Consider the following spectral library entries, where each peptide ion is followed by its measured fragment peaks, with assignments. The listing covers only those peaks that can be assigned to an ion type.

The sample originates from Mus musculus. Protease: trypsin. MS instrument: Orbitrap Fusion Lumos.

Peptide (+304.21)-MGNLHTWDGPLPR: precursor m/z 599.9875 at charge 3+
- 110.071 (61) <imm H>,
- 175.119 (12) <y1>,
- 239.113 (4) <internal HT>,
- 255.145 (23) <y2-NH3>,
- 272.171 (8) <y2>,
- 305.214 (20) <whole tag>,
- 436.254 (8) <b1>,
- 482.308 (5) <y4>,
- 493.276 (6) <b2>,
- 522.303 (7) <y5-NH3>,
- 539.329 (100) <y5>,
- 579.323 (9) <a3>,
- 607.318 (69) <b3>,
- 654.357 (12) <y6>,
- 692.407 (21) <a4>,
- 720.402 (44) <b4>,
- 829.466 (4) <a5>,
- 840.434 (23) <y7>,
- 857.461 (8) <b5>,
- 941.481 (34) <y8>,
- 958.508 (4) <b6>,
- 1060.530 (10) <y9-H2O>,
- 1078.539 (9) <y9>
Confidence in the match: fairly confident, 90%

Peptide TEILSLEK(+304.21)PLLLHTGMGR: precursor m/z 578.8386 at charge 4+
- 110.071 (12) <imm H>,
- 173.128 (20) <internal LS-CO>,
- 175.119 (7) <y1>,
- 183.149 (13) <internal PL-CO>,
- 199.180 (10) <internal IL-CO>,
- 201.123 (14) <internal LS>,
- 203.102 (47) <a2>,
- 211.144 (16) <internal PL>,
- 215.139 (6) <internal EI-CO>,
- 227.175 (5) <internal IL>,
- 231.097 (70) <b2>,
- 243.134 (5) <internal EI>,
- 296.197 (7) <internal ILS-H2O>,
- 305.214 (32) <whole tag>,
- 314.207 (4) <internal ILS>,
- 324.228 (11) <internal PLL>,
- 344.181 (15) <b3>,
- 420.202 (11) <y4>,
- 521.249 (29) <y5>,
- 562.351 (50) <internal EK(+304.21)>,
- 590.347 (9) <y13^3>,
- 640.297 (9) <y6-H2O>,
- 643.446 (4) <internal K(+304.21)PL>,
- 658.309 (55) <y6>,
- 675.435 (9) <internal LEK(+304.21)>,
- 762.467 (25) <b11-H2O^2>,
- 771.392 (38) <y7>,
- 884.476 (31) <y8>,
- 997.559 (16) <y9>,
- 1076.604 (6) <y10-H2O>,
- 1077.589 (5) <y10-NH3>,
- 1094.612 (100) <y10>,
- 1526.915 (15) <y11>,
- 1637.947 (4) <y12-H2O>,
- 1655.956 (7) <y12>,
- 1856.073 (12) <y14>
Confidence in the match: confident, 99%